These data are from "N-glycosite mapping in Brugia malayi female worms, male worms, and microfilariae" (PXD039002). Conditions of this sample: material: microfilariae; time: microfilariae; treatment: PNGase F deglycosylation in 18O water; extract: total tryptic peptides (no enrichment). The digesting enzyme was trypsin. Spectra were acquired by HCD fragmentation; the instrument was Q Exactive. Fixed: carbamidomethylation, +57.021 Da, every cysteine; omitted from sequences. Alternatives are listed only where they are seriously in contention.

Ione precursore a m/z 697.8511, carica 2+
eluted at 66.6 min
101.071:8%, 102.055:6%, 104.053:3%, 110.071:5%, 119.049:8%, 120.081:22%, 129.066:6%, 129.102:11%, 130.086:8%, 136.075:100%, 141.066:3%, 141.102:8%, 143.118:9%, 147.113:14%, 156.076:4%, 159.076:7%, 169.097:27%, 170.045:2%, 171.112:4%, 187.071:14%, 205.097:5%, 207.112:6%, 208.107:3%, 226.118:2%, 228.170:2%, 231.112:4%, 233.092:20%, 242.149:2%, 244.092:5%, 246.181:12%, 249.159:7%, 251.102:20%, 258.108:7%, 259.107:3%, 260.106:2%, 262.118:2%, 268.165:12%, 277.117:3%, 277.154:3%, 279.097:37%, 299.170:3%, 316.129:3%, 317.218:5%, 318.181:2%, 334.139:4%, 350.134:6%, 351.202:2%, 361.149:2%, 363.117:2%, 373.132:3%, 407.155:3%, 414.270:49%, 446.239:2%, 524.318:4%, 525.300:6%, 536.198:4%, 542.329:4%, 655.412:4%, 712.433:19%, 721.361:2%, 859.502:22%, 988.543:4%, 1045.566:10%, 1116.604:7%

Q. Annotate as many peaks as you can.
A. {"y(1) +K": 147.113, "y(2) +V": 246.181, "y(3) +A": 317.218, "y(4) +P": 414.270, "y(5) +Q": 542.329, "y(6) +L": 655.412, "y(7) +G": 712.433, "y(8) +F": 859.502, "y(9) +E": 988.543, "y(10) +G": 1045.566, "y(11) +A": 1116.604, "b(2) +YD": 279.097, "b(3) +A": 350.134, "b(4) +G": 407.155, "b(5) +E": 536.198, "y(1)-H2O": 129.102, "y(1)-NH3": 130.086, "y(2)-H2O": 228.170, "y(5)-NH3": 525.300, "a(2)": 251.102, "internal AG": 129.066, "internal PA-CO": 141.102, "internal GL-CO": 143.118, "internal DA-CO": 159.076, "internal PA": 169.097, "internal GL": 171.112, "internal DA": 187.071, "internal FG": 205.097, "internal QP": 226.118, "internal LQ": 242.149, "internal DAG": 244.092, "internal AGE": 258.108, "internal EF-H2O": 259.107, "internal PAV": 268.165, "internal EF": 277.117, "internal GLQ": 299.170, "internal GEF-H2O": 316.129, "internal FGL": 318.181, "internal GEF": 334.139, "internal DAGE": 373.132, "internal FGLQ": 446.239, "imm. Q": 101.071, "imm. E": 102.055, "imm. F": 120.081, "imm. Y": 136.075}

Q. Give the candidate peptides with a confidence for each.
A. YDAGEFGLQPAVK, probability 0.99